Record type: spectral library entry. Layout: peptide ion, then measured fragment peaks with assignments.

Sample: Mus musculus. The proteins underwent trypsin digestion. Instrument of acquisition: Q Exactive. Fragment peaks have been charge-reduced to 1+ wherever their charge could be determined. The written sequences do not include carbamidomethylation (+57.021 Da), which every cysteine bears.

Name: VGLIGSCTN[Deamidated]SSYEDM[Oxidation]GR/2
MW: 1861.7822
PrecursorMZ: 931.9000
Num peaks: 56
129.10 4 a2
133.04 7 imm. C(cam)
143.12 4
157.06 1
157.10 15 b2
164.79 2
171.11 15
175.12 8 y1
189.27 2
196.07 7
197.31 2
199.18 17
214.12 4
225.16 30
228.14 3
232.14 5 y2
239.18 4
243.11 2
256.20 2
270.18 100 b3
282.18 3
284.20 6 int GLI
287.08 5
299.21 5
315.18 36 y3-CH4SO
327.20 4
338.24 3
355.27 10
379.17 21 y3
400.16 2
407.72 3
412.29 3
415.94 3
430.21 9 y4-CH4SO
494.21 7 y4
559.24 3 y5-CH4SO
623.25 3 y5
722.31 3 y6-CH4SO
784.25 3
786.32 3 y6
809.34 7 y7-CH4SO
873.34 4 y7
896.38 70 y8-CH4SO
960.37 28 y8
1011.40 21 y9-CH4SO
1075.41 12 y9
1112.44 31
1176.46 5 y10
1272.48 5 y11-CH4SO
1273.47 8
1359.52 10 y12-CH4SO
1415.57 10
1416.54 42 y13-CH4SO
1417.52 30
1418.55 7
1480.53 19 y13
Probability: 0.99